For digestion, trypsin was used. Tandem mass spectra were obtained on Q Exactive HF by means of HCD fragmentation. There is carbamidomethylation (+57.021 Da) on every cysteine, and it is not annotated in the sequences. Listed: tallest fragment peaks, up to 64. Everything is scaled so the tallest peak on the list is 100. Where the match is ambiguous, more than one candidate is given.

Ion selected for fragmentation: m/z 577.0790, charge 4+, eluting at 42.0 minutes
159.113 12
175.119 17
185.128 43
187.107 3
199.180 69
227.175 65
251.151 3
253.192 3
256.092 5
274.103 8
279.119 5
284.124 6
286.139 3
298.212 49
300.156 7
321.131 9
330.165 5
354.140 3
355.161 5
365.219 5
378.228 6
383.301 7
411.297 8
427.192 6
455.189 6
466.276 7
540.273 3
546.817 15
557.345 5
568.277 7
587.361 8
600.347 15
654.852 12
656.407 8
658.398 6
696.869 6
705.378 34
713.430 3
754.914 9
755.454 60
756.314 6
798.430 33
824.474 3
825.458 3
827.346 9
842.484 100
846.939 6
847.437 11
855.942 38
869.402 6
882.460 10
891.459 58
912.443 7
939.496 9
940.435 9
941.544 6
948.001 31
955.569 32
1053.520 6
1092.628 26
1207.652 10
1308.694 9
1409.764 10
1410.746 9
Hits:
1. ILAILADSVTTDHISPAGNIKR [high, 99%]
Elemental formula: C101H173N29O32
Calculated mass: 2304.2801 Da
Matched intensity: 84%
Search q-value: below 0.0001
Identified fragments: 175.119 y1, 587.361 y5, 658.398 y6, 755.454 y7, 378.228 y7++, 842.484 y8, 955.569 y9, 1092.628 y10, 546.817 y10++, 1207.652 y11, 1308.694 y12, 654.852 y12++, 705.378 y13++, 754.914 y14++, 798.430 y15++, 855.942 y16++, 891.459 y17++, 948.001 y18++, 227.175 b2, 298.212 b3, 411.297 b4, 824.474 y8-H2O, 825.458 y8-NH3, 696.869 y13-NH3++, 846.939 y16-H2O++, 847.437 y16-NH3++, 882.460 y17-H2O++, 939.496 y18-NH3++, 199.180 a2, 383.301 a4, 159.113 internal SV-CO, 185.128 internal LA, 187.107 internal SV, 251.151 internal HI, 256.092 internal ADS-H2O, 274.103 internal ADS, 300.156 internal LAD, 354.140 internal TDH, 455.189 internal TTDH